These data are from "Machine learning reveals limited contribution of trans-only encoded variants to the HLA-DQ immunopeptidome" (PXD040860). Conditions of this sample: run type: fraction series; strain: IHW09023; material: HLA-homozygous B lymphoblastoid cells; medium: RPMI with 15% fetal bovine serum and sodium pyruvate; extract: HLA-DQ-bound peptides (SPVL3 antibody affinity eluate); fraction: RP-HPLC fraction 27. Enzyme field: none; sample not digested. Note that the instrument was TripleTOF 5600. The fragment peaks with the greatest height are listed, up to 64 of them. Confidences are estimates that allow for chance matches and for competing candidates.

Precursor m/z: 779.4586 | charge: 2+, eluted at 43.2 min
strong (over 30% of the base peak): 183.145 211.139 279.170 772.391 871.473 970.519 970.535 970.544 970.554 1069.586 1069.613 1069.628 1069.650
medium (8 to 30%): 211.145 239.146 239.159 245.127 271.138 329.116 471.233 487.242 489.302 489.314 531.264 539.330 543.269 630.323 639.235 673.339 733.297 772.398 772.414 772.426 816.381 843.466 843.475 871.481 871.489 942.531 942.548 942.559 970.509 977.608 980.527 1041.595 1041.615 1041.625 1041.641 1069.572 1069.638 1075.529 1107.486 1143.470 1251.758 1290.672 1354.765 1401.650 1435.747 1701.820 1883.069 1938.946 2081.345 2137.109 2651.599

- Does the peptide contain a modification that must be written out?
  No, nothing to report.

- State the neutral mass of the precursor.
  1556.903 Da, which is the difference m/z − 1.00728 multiplied by 2.

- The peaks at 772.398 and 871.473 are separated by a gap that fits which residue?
  The two peaks differ by 99.075; this matches valine (V), residue mass 99.068.

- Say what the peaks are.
  279.170 → y2
489.302 → y4
531.264 → b5
630.323 → b6
772.398 → b8
871.473 → b9
970.535 → b10
1069.613 → b11
843.475 → a9
942.548 → a10
1041.615 → a11

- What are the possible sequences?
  {"ARSTDVAAVVVPILF": 0.99}

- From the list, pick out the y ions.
  y2 and y4.